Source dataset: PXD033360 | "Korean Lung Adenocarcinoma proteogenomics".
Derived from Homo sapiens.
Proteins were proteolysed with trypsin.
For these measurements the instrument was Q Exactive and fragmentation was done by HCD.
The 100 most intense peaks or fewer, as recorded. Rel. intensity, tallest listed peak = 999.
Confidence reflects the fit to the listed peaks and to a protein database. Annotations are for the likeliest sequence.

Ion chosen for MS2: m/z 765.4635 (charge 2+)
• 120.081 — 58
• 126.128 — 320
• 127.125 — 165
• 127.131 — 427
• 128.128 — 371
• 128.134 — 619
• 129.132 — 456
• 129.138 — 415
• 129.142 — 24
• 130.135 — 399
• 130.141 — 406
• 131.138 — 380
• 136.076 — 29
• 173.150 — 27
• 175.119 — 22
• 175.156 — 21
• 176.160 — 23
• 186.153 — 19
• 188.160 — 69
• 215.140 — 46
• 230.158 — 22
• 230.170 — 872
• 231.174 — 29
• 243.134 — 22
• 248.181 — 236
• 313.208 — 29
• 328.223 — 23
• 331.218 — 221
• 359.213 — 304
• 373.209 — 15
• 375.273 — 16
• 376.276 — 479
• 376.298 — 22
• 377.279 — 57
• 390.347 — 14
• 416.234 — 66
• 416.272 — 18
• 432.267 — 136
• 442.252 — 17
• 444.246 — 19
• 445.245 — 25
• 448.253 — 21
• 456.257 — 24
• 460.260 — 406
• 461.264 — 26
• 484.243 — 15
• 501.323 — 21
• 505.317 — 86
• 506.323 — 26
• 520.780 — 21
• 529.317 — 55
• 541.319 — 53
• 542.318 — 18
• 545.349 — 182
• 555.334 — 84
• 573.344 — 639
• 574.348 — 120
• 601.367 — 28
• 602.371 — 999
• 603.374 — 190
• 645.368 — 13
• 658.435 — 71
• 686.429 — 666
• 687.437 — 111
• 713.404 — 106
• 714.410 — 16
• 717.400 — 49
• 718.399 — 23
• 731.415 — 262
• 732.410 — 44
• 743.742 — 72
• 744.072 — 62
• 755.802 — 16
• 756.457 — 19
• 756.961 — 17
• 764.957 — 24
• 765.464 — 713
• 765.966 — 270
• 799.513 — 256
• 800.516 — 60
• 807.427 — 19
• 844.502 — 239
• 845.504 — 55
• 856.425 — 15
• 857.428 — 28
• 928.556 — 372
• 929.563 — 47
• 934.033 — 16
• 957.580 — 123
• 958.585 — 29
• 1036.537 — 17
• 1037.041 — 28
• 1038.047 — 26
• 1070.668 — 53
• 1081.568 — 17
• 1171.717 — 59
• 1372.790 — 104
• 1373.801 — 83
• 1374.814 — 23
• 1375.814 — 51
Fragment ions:
y_3	602.37
whole tag	230.17
precursor++	765.46
b_4	686.43
b_3	573.34
reporter	128.13
y_1	376.28
reporter	129.13
reporter	127.13
reporter	129.14
b_2	460.26
reporter	130.14
reporter	130.14
reporter	131.14
b_6	928.56
reporter	128.13
reporter	126.13
b_1	359.21
precursor++ M+1	765.97
y_4	731.42
b_5	799.51
y_5	844.50
a_1	331.22
y_3 M+1	603.37
a_3	545.35
reporter	127.13
a_2	432.27
y_6	957.58
b_3 M+1	574.35
b_4 M+1	687.44
y_4-H2O	713.40
y_2	505.32
b_3-H2O	555.33
a_4	658.44
b_5 M+1	800.52
y_8	1171.72
y_1 M+1	377.28
y_5 M+1	845.50
y_7	1070.67
b_6 M+1	929.56
int. TL	215.14
whole tag M+1	231.17
y_6 M+1	958.59
y_2 M+1	506.32
b_2 M+1	461.26
reporter	129.14
int. TLI	328.22
int. IE	243.13
precursor-H2O++	756.46
b_2-H2O	442.25
precursor-H2O++ M+1	756.96
y_4-H2O M+1	714.41
Shortlist:
1. [TMT6plex]-ETLIIEPEK[TMT6plex] | 99%
Modifications: a TMT 6/10/11-plex tag on the N-terminus and a TMT 6/10/11-plex tag on K9
Bond coverage: 8 of 8
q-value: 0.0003
Species: Homo sapiens